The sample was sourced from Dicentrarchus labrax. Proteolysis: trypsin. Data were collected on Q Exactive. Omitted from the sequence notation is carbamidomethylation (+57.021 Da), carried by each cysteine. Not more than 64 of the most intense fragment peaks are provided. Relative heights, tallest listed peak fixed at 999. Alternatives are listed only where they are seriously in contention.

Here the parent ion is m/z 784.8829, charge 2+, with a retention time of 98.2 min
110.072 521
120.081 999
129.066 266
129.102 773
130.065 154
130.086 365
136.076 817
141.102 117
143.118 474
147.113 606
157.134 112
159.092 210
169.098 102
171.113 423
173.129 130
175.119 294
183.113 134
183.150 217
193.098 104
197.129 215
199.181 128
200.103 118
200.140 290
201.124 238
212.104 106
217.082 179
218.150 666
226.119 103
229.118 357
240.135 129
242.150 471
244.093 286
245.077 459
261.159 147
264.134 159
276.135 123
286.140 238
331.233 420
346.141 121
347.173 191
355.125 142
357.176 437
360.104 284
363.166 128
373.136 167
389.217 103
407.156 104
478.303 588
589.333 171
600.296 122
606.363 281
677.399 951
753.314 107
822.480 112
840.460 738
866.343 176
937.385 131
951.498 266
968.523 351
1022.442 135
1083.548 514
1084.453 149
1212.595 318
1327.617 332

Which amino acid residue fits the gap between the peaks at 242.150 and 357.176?
The interval measures 115.026 and matches aspartate (D), residue mass 115.027.

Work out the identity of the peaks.
147.113	y1
218.150	y2
331.233	y3
478.303	y4
606.363	y5
677.399	y6
840.460	y7
968.523	y8
1083.548	y9
1212.595	y10
1327.617	y11
129.066	b2
242.150	b3
357.176	b4
129.102	y1-H2O
130.086	y1-NH3
200.140	y2-H2O
201.124	y2-NH3
589.333	y5-NH3
951.498	y8-NH3
143.118	internal GL-CO
171.113	internal GL
200.103	internal AQ
217.082	internal DE-CO
229.118	internal LD
244.093	internal DQ
245.077	internal DE
261.159	internal FL
276.135	internal QF
286.140	internal GLD
347.173	internal AQF
355.125	internal EDQ-H2O
360.104	internal DED
363.166	internal QYA
373.136	internal EDQ
389.217	internal QFL
407.156	internal DQY
120.081	immonium F
136.076	immonium Y

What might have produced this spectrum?
#1 AGLDEDQYAQFLAK	0.99

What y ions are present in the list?
y1, y2, y3, y4, y5, y6, y7, y8, y9, y10 and y11.